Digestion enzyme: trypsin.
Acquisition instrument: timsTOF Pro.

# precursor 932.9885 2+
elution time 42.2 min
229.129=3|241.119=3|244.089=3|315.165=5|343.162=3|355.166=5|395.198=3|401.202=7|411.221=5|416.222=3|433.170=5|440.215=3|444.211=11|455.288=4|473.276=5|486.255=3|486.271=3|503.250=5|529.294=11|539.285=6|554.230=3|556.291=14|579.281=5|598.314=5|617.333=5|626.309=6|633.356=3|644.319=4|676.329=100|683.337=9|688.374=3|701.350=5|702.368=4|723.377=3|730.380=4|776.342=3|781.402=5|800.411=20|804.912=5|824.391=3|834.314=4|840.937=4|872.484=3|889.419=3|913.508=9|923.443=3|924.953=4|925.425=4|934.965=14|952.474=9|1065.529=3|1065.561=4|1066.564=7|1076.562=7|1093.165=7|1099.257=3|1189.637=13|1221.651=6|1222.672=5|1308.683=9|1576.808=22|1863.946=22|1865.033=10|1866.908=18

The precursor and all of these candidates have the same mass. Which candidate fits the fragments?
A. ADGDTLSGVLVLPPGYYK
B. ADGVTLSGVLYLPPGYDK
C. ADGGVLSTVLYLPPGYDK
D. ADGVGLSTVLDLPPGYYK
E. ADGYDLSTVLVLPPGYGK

The answer is B.

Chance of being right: 0.99
Peak labels: 579.281 y5, 676.329 y6, 952.474 y8, 1065.561 y9, 1221.651 y11, 1308.683 y12, 244.089 b3, 343.162 b4, 444.211 b5, 644.319 b7, 701.350 b8, 800.411 b9, 913.508 b10, 1076.562 b11, 1189.637 b12, 539.285 b6-H2O, 626.309 b7-H2O, 683.337 b8-H2O, 315.165 a4, 433.170 internal PGYD